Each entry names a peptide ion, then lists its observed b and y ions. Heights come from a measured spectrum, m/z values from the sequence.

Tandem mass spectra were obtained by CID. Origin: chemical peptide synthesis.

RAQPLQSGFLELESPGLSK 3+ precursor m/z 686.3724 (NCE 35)
227.132 1 b(4)++
228.146 1 b(2)+
234.145 5 y(2)+
251.155 1 y(5)++
347.229 3 y(3)+
356.204 4 b(3)+
359.193 1 y(7)++
391.219 1 b(7)++
404.250 1 y(4)+
415.735 1 y(8)++
419.730 1 b(8)++
480.256 2 y(9)++
493.264 9 b(9)++
501.303 37 y(5)+
536.798 4 y(10)++
549.806 21 b(10)++
566.341 2 b(5)+
588.335 52 y(6)+
610.332 2 y(11)++
614.328 32 b(11)++
638.843 2 y(12)++
670.870 68 b(12)++
694.399 4 b(6)+
717.378 35 y(7)+
735.391 100 b(13)++
746.388 1 y(14)++
778.907 76 b(14)++
781.432 2 b(7)+
802.930 1 y(15)++
827.433 3 b(15)++
830.462 18 y(8)+
838.453 2 b(8)+
851.457 3 y(16)++
855.944 9 b(16)++
956.002 15 b(18)++
959.504 13 y(9)+
985.521 8 b(9)+
1072.589 3 y(10)+
1098.605 3 b(10)+
1219.657 1 y(11)+
1227.648 2 b(11)+
1276.678 1 y(12)+
1340.732 1 b(12)+
1556.807 1 b(14)+

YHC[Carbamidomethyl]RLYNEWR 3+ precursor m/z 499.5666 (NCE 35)
175.119 1 y(1)+
181.103 1 y(2)++
231.084 1 b(3)++
301.130 22 b(2)+
309.134 2 b(4)++
361.198 15 y(2)+
365.676 3 b(5)++
384.177 1 y(5)++
447.208 8 b(6)++
461.160 2 b(3)+
490.241 9 y(3)+
504.229 1 b(7)++
518.770 4 y(7)++
568.751 17 b(8)++
598.785 100 y(8)++
604.284 6 y(4)+
617.261 1 b(4)+
661.790 1 b(9)++
667.315 17 y(9)++
730.345 1 b(5)+
767.347 2 y(5)+
880.431 1 y(6)+
893.409 1 b(6)+
1007.452 1 b(7)+
1136.494 1 b(8)+

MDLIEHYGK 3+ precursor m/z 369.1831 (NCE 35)
147.113 1 y(1)+
184.102 1 y(3)++
204.134 1 y(2)+
247.075 11 b(2)+
252.632 1 y(4)++
317.153 2 y(5)++
360.159 3 b(3)+
367.198 1 y(3)+
370.176 1 b(6)++
373.695 2 y(6)++
430.237 40 y(7)++
451.707 1 b(7)++
473.243 1 b(4)+
480.218 2 b(8)++
487.751 100 y(8)++
504.257 3 y(4)+
602.285 1 b(5)+
633.299 7 y(5)+
739.344 1 b(6)+
746.383 4 y(6)+
859.467 1 y(7)+
959.429 1 b(8)+

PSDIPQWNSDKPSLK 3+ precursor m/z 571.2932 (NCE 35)
185.092 4 b(2)+
222.644 1 y(4)++
260.197 1 y(2)+
286.692 6 y(5)++
300.119 22 b(3)+
344.205 1 y(6)++
347.229 1 y(3)+
387.721 2 y(7)++
413.203 26 b(4)+
444.282 16 y(4)+
510.256 3 b(5)+
537.783 7 y(9)++
572.377 1 y(5)+
601.812 2 y(10)++
634.799 1 b(11)++
638.314 11 b(6)+
650.338 100 y(11)++
687.404 4 y(6)+
706.880 29 y(12)++
726.841 1 b(13)++
764.394 64 y(13)++
774.436 12 y(7)+
783.383 2 b(14)++
807.910 82 y(14)++
824.394 3 b(7)+
888.479 10 y(8)+
938.437 1 b(8)+
1025.469 1 b(9)+
1074.558 7 y(9)+
1140.496 3 b(10)+
1202.616 1 y(10)+
1268.591 1 b(11)+
1299.669 1 y(11)+
1365.643 1 b(12)+
1452.675 1 b(13)+

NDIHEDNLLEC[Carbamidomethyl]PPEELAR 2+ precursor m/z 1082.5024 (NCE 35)
343.161 1 b(3)+
359.240 2 y(3)+
480.220 5 b(4)+
488.283 5 y(4)+
597.275 1 b(10)++
607.298 1 y(10)++
609.263 10 b(5)+
617.325 1 y(5)+
677.291 1 b(11)++
714.378 9 y(6)+
724.290 8 b(6)+
774.343 1 b(13)++
778.375 1 y(13)++
811.431 100 y(7)+
838.333 8 b(7)+
842.896 1 y(14)++
903.386 2 b(15)++
911.425 41 y(15)++
951.417 25 b(8)+
959.928 6 b(16)++
967.967 55 y(16)++
971.461 57 y(8)+
995.447 1 b(17)++
1025.481 3 y(17)++
1064.501 20 b(9)+
1100.504 34 y(9)+
1193.543 31 b(10)+
1213.588 33 y(10)+
1326.672 11 y(11)+
1353.574 40 b(11)+
1440.715 16 y(12)+
1450.627 2 b(12)+
1547.679 1 b(13)+
1555.742 16 y(13)+
1676.722 2 b(14)+
1684.785 12 y(14)+
1805.765 2 b(15)+
1821.844 2 y(15)+
1918.849 1 b(16)+
1934.928 1 y(16)+
1989.886 2 b(17)+

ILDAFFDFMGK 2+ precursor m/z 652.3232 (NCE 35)
204.134 3 y(2)+
227.175 13 b(2)+
299.139 1 y(5)++
335.175 5 y(3)+
342.202 12 b(3)+
413.239 13 b(4)+
446.207 1 y(7)++
482.243 7 y(4)+
539.239 3 y(9)++
560.308 18 b(5)+
595.781 3 y(10)++
597.270 13 y(5)+
707.376 8 b(6)+
744.339 40 y(6)+
822.403 5 b(7)+
891.407 42 y(7)+
962.444 17 y(8)+
969.472 6 b(8)+
1077.471 100 y(9)+
1100.512 14 b(9)+
1157.534 2 b(10)+
1190.555 6 y(10)+

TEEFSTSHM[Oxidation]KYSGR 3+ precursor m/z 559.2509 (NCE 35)
175.119 1 y(1)+
231.098 13 b(2)+
232.140 1 y(2)+
305.669 1 y(5)++
319.172 1 y(3)+
360.140 5 b(3)+
379.187 3 y(6)++
447.716 2 y(7)++
460.193 1 b(8)++
482.236 5 y(4)+
491.232 3 y(8)++
507.209 2 b(4)+
541.756 14 y(9)++
585.272 13 y(10)++
594.241 1 b(5)+
597.758 1 b(10)++
610.331 1 y(5)+
658.806 38 y(11)++
679.290 1 b(11)++
695.288 1 b(6)+
723.328 100 y(12)++
751.317 1 b(13)++
757.366 1 y(6)+
782.320 1 b(7)+
787.849 5 y(13)++
894.425 1 y(7)+
919.379 1 b(8)+
981.457 1 y(8)+
1066.415 1 b(9)+
1082.505 1 y(9)+
1169.537 1 y(10)+

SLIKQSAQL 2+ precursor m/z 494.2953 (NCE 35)
201.123 26 b(2)+
260.160 11 y(2)+
314.207 15 b(3)+
329.200 2 b(6)++
331.198 5 y(3)+
364.719 3 b(7)++
394.237 31 y(7)++
418.230 4 y(4)+
428.748 100 b(8)++
442.302 5 b(4)+
546.288 11 y(5)+
570.361 4 b(5)+
657.393 13 b(6)+
674.383 38 y(6)+
728.430 27 b(7)+
787.467 54 y(7)+
856.489 19 b(8)+

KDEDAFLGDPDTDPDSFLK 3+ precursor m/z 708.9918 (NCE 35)
204.136 1 y(3)++
244.129 4 b(2)+
260.197 2 y(2)+
280.122 1 b(5)++
305.166 1 y(5)++
353.656 11 b(6)++
353.692 11 y(6)++
373.172 6 b(3)+
407.265 2 y(3)+
410.198 8 b(7)++
411.206 6 y(7)++
438.709 4 b(8)++
461.729 3 y(8)++
488.199 5 b(4)+
494.297 10 y(4)+
496.222 10 b(9)++
519.243 1 y(9)++
559.236 54 b(5)+
567.769 100 y(10)++
602.262 19 b(11)++
609.324 4 y(5)+
625.283 14 y(11)++
652.786 25 b(12)++
653.794 25 y(12)++
706.304 1 b(6)+
706.377 1 y(6)+
758.826 2 b(14)++
783.870 8 y(14)++
816.339 7 b(15)++
819.388 31 b(7)+
821.404 18 y(7)+
859.855 3 b(16)++
876.410 17 b(8)+
922.452 10 y(8)+
933.389 13 b(17)++
941.423 9 y(17)++
989.931 17 b(18)++
991.437 90 b(9)+
998.937 2 y(18)++
1037.479 8 y(9)+
1088.490 1 b(10)+
1134.531 24 y(10)+
1203.516 3 b(11)+
1249.558 2 y(11)+
1304.564 1 b(12)+
1306.580 3 y(12)+
1419.591 2 b(13)+
1419.664 2 y(13)+

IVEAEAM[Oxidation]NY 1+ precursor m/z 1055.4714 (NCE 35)
296.124 1 y(2)+
342.202 2 b(3)+
413.239 5 b(4)+
443.159 34 y(3)+
514.197 53 y(4)+
542.282 23 b(5)+
613.319 44 b(6)+
643.239 23 y(5)+
714.276 49 y(6)+
760.355 100 b(7)+
843.319 47 y(7)+
874.398 100 b(8)+
942.387 2 y(8)+

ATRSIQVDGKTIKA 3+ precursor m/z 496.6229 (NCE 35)
165.100 1 b(3)++
166.121 1 y(3)++
173.092 7 b(2)+
208.616 1 b(4)++
218.150 13 y(2)+
265.158 6 b(5)++
280.692 3 y(5)++
309.203 51 y(6)++
329.188 24 b(6)++
329.193 24 b(3)+
331.234 5 y(3)+
366.716 23 y(7)++
378.722 16 b(7)++
416.225 28 b(4)+
416.250 28 y(8)++
432.282 23 y(4)+
436.235 14 b(8)++
464.746 14 b(9)++
480.280 23 y(9)++
529.309 42 b(5)+
536.822 2 y(10)++
560.377 5 y(5)+
579.317 21 b(11)++
580.338 7 y(11)++
617.398 33 y(6)+
635.859 100 b(12)++
657.368 66 b(6)+
658.388 36 y(12)++
699.907 26 b(13)++
708.912 7 y(13)++
732.425 52 y(7)+
756.436 23 b(7)+
831.493 30 y(8)+
871.463 36 b(8)+
928.485 4 b(9)+
959.552 1 y(9)+
1056.580 2 b(10)+
1072.636 1 y(10)+
1157.627 1 b(11)+
1159.668 1 y(11)+
1270.711 1 b(12)+

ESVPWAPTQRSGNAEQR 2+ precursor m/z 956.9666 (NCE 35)
303.178 13 y(2)+
316.150 1 b(3)+
413.203 1 b(4)+
432.220 1 y(3)+
459.231 1 y(8)++
503.257 2 y(4)+
523.260 2 y(9)++
599.282 1 b(5)+
617.300 2 y(5)+
620.309 1 b(11)++
622.311 5 y(11)++
648.820 1 b(12)++
657.829 7 y(12)++
670.320 3 b(6)+
674.322 4 y(6)+
705.842 1 b(13)++
741.360 1 b(14)++
761.354 17 y(7)+
767.372 3 b(7)+
799.395 34 y(14)++
848.929 6 y(15)++
868.420 2 b(8)+
869.911 1 b(16)++
892.445 100 y(16)++
917.455 5 y(8)+
996.479 1 b(9)+
1045.513 1 y(9)+
1146.561 1 y(10)+
1152.580 5 b(10)+
1239.612 2 b(11)+
1243.614 5 y(11)+
1296.633 2 b(12)+
1314.651 2 y(12)+
1410.676 3 b(13)+
1481.713 5 b(14)+
1500.730 1 y(13)+
1597.783 1 y(14)+
1610.756 44 b(15)+
1738.814 10 b(16)+